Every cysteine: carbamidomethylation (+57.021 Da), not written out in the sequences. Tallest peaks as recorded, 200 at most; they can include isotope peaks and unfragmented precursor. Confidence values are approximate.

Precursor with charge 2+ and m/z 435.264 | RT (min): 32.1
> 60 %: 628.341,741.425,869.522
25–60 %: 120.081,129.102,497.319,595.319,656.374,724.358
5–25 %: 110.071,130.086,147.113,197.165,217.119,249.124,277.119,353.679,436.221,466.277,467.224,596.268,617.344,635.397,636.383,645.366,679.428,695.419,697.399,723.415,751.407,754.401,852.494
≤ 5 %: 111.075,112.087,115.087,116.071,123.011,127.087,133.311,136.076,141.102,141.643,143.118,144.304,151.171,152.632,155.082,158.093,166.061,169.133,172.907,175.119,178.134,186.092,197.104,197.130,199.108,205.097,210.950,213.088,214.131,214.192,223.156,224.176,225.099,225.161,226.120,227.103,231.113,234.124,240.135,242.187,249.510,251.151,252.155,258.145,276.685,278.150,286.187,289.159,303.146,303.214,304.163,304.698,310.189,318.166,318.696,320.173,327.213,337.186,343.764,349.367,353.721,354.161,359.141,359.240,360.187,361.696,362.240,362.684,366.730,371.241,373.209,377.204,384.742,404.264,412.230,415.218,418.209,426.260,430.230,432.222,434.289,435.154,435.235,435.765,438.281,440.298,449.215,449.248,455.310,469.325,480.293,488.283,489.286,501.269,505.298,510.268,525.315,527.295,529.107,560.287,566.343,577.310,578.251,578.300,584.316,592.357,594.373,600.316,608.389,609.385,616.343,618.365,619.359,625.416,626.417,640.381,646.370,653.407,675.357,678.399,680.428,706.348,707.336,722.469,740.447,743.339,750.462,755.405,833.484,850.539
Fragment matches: 217.119 y2 +PT, 318.166 y3 +T, 415.218 y4 +P, 628.341 y6 +GR, 741.425 y7 +L, 242.187 b2 +KL, 455.310 b4 +GR, 276.685 b5^2+ +P, 653.407 b6 +T, 327.213 b6^2+, 750.462 b7 +P, 199.108 y2-H2O, 723.415 y7-H2O, 224.176 b2-H2O, 225.161 b2-NH3, 438.281 b4-NH3, 635.397 b6-H2O, 636.383 b6-NH3, 318.696 b6-NH3^2+, 366.730 b7-H2O^2+, 214.192 a2, 625.416 a6, 722.469 a7, 426.260 precursor-H2O^2+, 869.522 precursor, 412.230 int. GRPT, 112.087 R-NH3 immonium, 626.417 a6 isotope
Best candidate: KLGRPTPT
Confidence: 99%
Modified residues: none
Monoisotopic mass: 868.5131 Da
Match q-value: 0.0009
Specificity: one end was not made by the enzyme
Stretches of unproven order: G3-R4

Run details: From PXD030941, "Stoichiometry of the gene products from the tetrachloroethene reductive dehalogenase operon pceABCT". The digest was prepared with trypsin. These spectra were measured on Orbitrap Exploris 480.